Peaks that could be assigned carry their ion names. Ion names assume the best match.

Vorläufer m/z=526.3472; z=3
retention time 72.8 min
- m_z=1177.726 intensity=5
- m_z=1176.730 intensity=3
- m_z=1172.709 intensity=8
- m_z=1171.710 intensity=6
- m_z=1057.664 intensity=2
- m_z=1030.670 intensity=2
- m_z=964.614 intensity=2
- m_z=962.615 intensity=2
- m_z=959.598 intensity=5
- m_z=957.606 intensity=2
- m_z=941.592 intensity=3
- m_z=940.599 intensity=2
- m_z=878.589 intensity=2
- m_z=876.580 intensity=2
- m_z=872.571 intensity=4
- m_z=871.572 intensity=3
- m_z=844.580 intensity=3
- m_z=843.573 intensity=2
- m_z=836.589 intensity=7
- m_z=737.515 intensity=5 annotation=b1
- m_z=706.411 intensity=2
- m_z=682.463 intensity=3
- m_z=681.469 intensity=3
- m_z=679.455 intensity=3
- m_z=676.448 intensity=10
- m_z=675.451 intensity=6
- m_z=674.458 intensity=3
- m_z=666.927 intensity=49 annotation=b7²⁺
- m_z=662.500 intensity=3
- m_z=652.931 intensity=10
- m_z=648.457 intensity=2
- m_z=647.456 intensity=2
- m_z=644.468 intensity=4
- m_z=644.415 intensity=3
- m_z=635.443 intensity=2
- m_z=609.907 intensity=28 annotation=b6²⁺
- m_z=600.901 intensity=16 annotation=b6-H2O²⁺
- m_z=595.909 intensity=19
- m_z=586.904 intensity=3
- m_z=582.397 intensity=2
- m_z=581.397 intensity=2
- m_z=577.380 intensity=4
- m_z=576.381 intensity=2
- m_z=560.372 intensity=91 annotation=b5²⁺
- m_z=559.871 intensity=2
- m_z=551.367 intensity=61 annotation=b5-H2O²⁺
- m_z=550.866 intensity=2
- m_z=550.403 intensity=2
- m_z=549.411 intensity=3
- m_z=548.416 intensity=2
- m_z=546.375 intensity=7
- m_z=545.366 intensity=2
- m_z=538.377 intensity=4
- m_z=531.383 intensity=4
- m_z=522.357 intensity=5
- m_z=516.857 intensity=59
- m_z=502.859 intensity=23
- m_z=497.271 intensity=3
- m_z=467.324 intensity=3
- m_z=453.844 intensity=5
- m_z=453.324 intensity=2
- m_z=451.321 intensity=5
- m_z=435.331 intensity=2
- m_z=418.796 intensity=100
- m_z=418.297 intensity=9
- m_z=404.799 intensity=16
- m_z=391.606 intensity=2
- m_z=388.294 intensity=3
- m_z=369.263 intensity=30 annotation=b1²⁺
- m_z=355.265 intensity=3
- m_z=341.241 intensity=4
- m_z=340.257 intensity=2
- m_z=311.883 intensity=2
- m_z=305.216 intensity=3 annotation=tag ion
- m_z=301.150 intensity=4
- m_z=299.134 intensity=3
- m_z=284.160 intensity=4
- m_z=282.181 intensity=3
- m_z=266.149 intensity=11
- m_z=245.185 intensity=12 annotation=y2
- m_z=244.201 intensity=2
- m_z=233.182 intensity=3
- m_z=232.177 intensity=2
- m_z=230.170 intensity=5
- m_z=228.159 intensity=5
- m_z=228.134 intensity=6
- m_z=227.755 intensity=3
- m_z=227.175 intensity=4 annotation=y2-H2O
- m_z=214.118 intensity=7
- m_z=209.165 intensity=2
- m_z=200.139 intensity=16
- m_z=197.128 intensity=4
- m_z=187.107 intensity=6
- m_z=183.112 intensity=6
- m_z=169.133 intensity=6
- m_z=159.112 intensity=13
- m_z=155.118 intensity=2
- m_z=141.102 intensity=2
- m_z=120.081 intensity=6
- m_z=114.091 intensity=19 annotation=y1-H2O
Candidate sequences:
1. [TMTpro]-K[TMTpro]PTAIVNII (prob. 0.75)

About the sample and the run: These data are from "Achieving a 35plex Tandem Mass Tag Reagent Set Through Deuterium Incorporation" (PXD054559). The sample was sourced from Homo sapiens. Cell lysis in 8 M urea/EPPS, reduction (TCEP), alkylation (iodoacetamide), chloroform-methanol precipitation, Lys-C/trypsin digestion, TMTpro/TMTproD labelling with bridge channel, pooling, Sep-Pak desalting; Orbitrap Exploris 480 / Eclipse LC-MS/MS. Conditions of this sample: material: cells. Proteins were cut into peptides with trypsin. Acquired with HCD fragmentation.